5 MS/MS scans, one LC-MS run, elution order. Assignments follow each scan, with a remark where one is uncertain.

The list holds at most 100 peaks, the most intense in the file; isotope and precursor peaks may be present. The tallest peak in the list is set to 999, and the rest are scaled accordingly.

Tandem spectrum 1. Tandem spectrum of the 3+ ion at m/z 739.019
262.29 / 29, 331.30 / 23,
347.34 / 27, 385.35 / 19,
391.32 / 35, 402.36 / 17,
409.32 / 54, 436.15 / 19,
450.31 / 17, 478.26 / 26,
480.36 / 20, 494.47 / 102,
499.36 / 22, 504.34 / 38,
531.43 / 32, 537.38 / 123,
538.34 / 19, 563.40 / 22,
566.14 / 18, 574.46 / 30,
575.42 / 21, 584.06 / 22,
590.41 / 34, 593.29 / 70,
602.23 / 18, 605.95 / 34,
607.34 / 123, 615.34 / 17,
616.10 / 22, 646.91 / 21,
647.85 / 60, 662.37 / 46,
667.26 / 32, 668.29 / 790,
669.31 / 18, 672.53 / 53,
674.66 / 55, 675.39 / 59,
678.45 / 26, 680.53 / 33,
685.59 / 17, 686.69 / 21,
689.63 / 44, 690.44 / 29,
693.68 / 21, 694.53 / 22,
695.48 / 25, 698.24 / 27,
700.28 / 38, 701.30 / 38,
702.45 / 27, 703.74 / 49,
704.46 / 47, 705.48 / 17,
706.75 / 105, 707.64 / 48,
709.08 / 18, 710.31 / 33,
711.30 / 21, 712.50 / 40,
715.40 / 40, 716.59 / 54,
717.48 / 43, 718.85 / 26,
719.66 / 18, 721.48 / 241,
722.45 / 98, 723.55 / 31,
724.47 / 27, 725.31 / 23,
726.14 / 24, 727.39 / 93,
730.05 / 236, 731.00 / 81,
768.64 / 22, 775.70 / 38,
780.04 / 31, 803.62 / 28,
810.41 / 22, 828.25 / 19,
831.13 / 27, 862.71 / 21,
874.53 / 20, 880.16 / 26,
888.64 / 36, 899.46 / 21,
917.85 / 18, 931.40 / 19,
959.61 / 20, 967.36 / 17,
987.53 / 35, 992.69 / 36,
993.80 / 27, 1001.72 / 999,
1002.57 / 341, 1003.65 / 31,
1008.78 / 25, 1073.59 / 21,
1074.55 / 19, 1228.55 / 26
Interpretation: NVPEN[+0.9840]SEKELSPSEQAQAEK, probability 90%
Elemental formula: C91H147N25O39
Intensity explained: 38%
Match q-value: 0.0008
Peak annotations: y18++ 1001.72, y18+++ 668.29, b5-H2O+ or y10++ 537.38, b13++ 706.75, y9++ 494.47, y9+ 987.53, y3+ 347.34, b11+ 1228.55, b8+ 899.46

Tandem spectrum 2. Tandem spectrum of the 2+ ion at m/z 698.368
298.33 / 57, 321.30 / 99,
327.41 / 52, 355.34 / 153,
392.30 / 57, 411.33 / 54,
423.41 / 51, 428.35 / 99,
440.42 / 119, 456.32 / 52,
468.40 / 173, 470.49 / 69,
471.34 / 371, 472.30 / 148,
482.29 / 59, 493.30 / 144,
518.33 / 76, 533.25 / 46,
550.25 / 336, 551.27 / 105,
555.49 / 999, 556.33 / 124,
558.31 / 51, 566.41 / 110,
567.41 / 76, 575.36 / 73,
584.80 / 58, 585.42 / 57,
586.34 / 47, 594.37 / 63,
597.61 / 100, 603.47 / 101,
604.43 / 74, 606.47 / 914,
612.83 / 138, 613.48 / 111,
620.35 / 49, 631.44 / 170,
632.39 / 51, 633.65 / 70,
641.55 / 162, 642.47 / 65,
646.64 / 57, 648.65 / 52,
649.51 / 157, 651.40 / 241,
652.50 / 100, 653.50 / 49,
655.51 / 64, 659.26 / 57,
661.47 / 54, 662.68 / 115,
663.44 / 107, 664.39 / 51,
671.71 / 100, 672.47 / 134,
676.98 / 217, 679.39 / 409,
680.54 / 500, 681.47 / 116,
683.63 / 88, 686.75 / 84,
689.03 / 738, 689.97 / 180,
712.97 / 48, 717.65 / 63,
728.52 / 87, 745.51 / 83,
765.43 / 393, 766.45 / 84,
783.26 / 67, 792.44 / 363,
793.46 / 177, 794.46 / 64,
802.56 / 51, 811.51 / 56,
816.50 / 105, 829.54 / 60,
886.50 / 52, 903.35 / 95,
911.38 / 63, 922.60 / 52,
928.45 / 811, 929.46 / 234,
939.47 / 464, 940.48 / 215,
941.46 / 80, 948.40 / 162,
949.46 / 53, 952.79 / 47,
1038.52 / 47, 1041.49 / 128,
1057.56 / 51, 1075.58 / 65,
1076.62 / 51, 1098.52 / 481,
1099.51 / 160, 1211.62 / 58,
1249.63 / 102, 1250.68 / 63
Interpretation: ALIGLYNGTTAC[+71.0371]K, probability 90%
Elemental formula: C61H102N16O19S
Intensity explained: 45%
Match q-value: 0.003
Peak annotations: y11++ 606.47, y8+ 928.45, p-H2O++ 689.03, y10+ 1098.52, y7+ 765.43, y10++ 550.25, y6+ 651.40, y8+ isotope 929.46, b5+ 468.40, b6+ 631.44, y10+ isotope 1099.51, b4+ 355.34, y4+ 493.30, y9+ 1041.49, a5+ 440.42, b6-H2O+ 613.48, b12+ 1249.63, a6+ 603.47, y6+ isotope 652.50, y2+ 321.30, b7-NH3+ 728.52, y7+ isotope 766.45, b7+ 745.51, b11+ 1075.58, y5+ 594.37, b12+ isotope 1250.68, y8-NH3+ 911.38, y11+ 1211.62, y3+ 392.30, b3+ 298.33, b9-NH3+ 886.50, b11+ isotope 1076.62, b6+ isotope 632.39, b8+ 802.56, b11-H2O+ 1057.56

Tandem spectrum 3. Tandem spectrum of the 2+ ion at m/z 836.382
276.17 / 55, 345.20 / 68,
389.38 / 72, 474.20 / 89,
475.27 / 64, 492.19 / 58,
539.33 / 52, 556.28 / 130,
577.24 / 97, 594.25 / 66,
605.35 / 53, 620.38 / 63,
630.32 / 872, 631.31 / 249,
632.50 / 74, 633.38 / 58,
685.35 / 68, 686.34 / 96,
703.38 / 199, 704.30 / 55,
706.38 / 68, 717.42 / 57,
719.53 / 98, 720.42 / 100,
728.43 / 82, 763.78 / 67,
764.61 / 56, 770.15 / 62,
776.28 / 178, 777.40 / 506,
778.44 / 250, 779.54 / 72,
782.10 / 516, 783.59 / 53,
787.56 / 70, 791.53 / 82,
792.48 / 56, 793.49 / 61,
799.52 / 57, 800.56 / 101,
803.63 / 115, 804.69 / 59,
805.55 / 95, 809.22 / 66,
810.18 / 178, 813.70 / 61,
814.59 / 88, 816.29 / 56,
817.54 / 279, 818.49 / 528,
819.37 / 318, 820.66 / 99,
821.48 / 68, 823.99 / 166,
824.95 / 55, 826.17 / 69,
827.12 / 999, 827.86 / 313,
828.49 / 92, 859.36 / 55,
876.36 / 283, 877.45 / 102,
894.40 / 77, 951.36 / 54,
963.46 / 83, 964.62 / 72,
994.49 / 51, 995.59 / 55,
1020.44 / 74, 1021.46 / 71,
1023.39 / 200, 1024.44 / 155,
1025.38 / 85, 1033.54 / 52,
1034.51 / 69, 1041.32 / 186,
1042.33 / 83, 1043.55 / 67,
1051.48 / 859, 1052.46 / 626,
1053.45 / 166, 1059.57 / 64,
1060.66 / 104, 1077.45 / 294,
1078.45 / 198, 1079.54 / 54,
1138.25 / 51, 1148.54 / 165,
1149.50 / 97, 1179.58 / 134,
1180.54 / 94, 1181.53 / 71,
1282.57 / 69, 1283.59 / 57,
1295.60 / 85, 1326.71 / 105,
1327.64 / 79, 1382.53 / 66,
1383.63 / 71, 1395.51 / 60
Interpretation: C[+57.0215]QSFAGGSVFPQETR isolated at M+1, probability 99%
Elemental formula: C71H107N21O24S
Intensity explained: 40%
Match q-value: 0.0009
Protein's organism: Magallana gigas
Peak annotations: p-H2O++ 827.12, y5+ 630.32, y6+ 777.40, p-NH3++ 827.86, y10+ 1077.45, y7+ or b9-H2O+ 876.36, y6+ isotope 778.44, y5+ isotope 631.31, b10-H2O+ 1023.39, y10+ isotope 1078.45, b10+ 1041.32, y11+ 1148.54, b10-H2O+ isotope 1024.44, b5-NH3+ 577.24, y11+ isotope 1149.50, y12+ 1295.60, y8+ 963.46, b10+ isotope 1042.33, b9+ 894.40, y9+ 1020.44, y13+ isotope 1383.63, y13+ 1382.53, b5+ 594.25, b13+ 1395.51, y7-NH3+ 859.36, y2+ 276.17, y10++ 539.33

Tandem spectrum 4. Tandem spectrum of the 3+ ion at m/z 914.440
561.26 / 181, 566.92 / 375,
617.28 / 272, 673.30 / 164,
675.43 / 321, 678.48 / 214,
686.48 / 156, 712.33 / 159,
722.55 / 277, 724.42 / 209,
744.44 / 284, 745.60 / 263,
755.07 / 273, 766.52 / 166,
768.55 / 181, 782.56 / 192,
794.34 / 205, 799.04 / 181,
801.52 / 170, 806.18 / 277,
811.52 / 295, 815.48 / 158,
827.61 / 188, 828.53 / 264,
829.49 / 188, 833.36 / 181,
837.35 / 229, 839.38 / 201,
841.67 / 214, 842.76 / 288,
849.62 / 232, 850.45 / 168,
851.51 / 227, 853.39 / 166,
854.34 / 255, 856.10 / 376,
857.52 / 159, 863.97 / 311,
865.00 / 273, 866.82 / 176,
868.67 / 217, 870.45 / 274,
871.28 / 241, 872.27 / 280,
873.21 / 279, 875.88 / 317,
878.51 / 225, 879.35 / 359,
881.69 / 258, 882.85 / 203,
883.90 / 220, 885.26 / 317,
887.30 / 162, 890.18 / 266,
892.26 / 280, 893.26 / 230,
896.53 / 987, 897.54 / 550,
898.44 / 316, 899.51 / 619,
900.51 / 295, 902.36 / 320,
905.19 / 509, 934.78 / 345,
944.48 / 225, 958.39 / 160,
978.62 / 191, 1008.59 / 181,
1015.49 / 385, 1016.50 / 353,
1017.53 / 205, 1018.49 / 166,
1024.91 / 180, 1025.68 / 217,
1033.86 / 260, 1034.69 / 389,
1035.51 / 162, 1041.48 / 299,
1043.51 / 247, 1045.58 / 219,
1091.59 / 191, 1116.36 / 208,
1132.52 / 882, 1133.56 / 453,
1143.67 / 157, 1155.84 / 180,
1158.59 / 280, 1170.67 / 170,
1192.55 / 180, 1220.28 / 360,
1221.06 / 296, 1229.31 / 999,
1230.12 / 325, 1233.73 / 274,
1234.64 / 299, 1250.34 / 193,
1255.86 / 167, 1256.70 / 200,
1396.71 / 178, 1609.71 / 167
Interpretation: [+57.0215]-NIFENPGWTTQYTPYQAELAQGR, probability 75%; or something unlisted, probability 25%
Peak annotations: y21++ 1229.31, y10+ 1132.52, y10+ isotope 1133.56, b8+ 1015.49, y10++ 566.92, b5+ 675.43, y15++ 863.97, y7+ 744.44, y11+ 1233.73, b12++ 755.07, y11++ 617.28, b4+ 561.26, y12+ 1396.71, b21++ 1255.86, b13+ 1609.71, y6+ or b11++ 673.30

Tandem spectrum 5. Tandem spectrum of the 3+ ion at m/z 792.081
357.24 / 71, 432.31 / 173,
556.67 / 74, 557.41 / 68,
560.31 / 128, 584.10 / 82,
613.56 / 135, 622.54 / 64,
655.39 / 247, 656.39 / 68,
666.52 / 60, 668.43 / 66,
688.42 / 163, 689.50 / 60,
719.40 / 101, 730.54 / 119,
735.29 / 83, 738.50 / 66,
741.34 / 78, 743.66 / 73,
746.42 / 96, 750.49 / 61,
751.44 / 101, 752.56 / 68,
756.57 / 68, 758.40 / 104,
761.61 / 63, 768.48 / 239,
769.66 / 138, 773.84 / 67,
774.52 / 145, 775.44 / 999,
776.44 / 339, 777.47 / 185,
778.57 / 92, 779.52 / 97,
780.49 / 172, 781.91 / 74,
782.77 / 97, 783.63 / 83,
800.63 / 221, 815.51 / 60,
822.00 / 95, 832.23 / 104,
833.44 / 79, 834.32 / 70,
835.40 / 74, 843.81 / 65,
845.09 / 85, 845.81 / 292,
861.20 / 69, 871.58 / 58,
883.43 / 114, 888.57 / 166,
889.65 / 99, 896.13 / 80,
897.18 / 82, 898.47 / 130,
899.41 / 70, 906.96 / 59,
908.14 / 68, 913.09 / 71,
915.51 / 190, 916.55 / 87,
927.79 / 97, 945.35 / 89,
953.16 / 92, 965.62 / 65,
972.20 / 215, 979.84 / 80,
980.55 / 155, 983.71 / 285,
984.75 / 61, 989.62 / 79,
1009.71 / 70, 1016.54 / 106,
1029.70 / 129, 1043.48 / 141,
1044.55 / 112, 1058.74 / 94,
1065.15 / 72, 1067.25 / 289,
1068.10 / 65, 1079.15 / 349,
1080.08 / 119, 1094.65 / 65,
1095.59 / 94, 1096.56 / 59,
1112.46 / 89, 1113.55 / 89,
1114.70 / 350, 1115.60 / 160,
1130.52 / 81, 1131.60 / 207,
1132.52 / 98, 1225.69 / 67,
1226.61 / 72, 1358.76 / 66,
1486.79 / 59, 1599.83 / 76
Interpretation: [+57.0215]-ALDLNALFQSIDQISQQDVAK, probability 60%; or something unlisted, probability 40%
Peak annotations: y7+ 775.44, b20++ 1114.70, b19++ 1079.15, y7+ isotope 776.44, y19++ 1067.25, b6+ 655.39, b7+ 768.48, b14++ 800.63, b17++ 972.20, y10+ 1131.60, b8+ 915.51, y4+ 432.31, y8+ 888.57, y6+ 688.42, b9+ 1043.48, b7+ isotope 769.66, b11-H2O++ 613.56, b8-NH3+ 898.47, b18++ 1029.70, y5+ 560.31, y13++ 730.54, b9+ isotope 1044.55, y9+ 1016.54, y7-NH3+ 758.40, b7-NH3+ 751.44, y8+ isotope 889.65, y10+ isotope 1132.52, y17++ 953.16, y10-H2O+ or b10-NH3+ 1113.55, b8+ isotope 916.55, b10+ 1130.52, y16++ 896.13, b14+ 1599.83, b3+ 357.24, y18++ 1009.71, b8-NH3+ isotope 899.41, b16++ 908.14, b6+ isotope 656.39, b11-H2O+ 1225.69, b12+ 1358.76, b11++ 622.54, b7-H2O+ 750.49, y6+ isotope 689.50, y12++ 666.52, b13+ 1486.79, y8-NH3+ 871.58

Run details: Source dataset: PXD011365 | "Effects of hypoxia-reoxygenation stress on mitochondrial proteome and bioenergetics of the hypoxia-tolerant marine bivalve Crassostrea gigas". The sample under study is from Magallana gigas. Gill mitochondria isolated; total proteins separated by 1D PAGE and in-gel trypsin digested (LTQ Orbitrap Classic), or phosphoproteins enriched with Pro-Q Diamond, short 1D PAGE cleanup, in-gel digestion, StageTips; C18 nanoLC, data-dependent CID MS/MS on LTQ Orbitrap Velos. The sample: material: gill mitochondria; extract: phosphoprotein-enriched mitochondrial proteins. The digesting enzyme was trypsin. Tandem mass spectra were obtained by CID. Expect fragment mass errors of up to 0.5 m/z.